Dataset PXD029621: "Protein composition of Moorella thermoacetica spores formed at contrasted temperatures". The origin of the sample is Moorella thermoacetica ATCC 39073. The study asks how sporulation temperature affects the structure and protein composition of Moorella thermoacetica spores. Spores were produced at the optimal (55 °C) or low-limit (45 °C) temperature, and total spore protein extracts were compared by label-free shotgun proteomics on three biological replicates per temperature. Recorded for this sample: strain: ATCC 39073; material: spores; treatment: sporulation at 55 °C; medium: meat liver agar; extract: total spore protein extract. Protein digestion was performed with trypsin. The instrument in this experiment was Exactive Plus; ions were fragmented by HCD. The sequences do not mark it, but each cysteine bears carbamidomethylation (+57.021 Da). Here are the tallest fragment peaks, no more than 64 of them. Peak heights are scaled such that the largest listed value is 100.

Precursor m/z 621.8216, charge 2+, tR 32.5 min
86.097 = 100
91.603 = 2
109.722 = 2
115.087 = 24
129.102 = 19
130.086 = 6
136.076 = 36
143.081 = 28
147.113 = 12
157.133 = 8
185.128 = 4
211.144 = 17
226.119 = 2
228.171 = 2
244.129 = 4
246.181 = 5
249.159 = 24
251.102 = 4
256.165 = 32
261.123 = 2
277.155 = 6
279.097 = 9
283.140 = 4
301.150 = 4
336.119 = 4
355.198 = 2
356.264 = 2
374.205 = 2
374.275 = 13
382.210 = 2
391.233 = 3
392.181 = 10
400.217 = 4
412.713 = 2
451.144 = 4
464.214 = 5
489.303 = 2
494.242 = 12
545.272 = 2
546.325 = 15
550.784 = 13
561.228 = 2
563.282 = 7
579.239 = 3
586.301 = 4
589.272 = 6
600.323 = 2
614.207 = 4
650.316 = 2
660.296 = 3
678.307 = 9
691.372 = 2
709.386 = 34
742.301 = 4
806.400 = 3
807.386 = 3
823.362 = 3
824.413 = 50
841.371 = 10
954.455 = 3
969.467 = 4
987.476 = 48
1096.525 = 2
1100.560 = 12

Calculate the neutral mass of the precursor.
In daltons, 1241.629, from (m/z − 1.00728) × 2.

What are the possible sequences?
* AALYDYGDKVK, secure

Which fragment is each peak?
immonium L/I = 86.10 | y7 = 824.41 | y8 = 987.48 | immonium Y = 136.08 | y6 = 709.39 | b3 = 256.17 | b2 = 143.08 | internal LY-CO = 249.16 | a2 = 115.09 | y1-H2O = 129.10 | y5 = 546.33 | y3 = 374.28 | y9++ = 550.78 | y8++ = 494.24 | y9 = 1100.56 | y1 = 147.11 | internal LYD = 392.18 | internal YD = 279.10 | internal AL-CO = 157.13 | y1-NH3 = 130.09 | internal LY = 277.16 | internal YGDK = 464.21 | y2 = 246.18 | internal YD-CO = 251.10 | internal AL = 185.13 | internal DK = 244.13 | y10++ = 586.30 | internal GDKV = 400.22 | internal DYGD = 451.14 | internal DYG = 336.12 | y8-H2O = 969.47 | internal GDK = 301.15 | y7-NH3 = 807.39 | y7-H2O = 806.40 | a3 = 228.17 | y4 = 489.30 | y6-H2O = 691.37 | y3-H2O = 356.26 | b10 = 1096.53 | y6++ = 355.20 | y7++ = 412.71

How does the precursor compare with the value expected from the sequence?
The deviation from the calculated m/z of 621.8219 is -0.4 ppm.

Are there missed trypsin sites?
1, located after K9.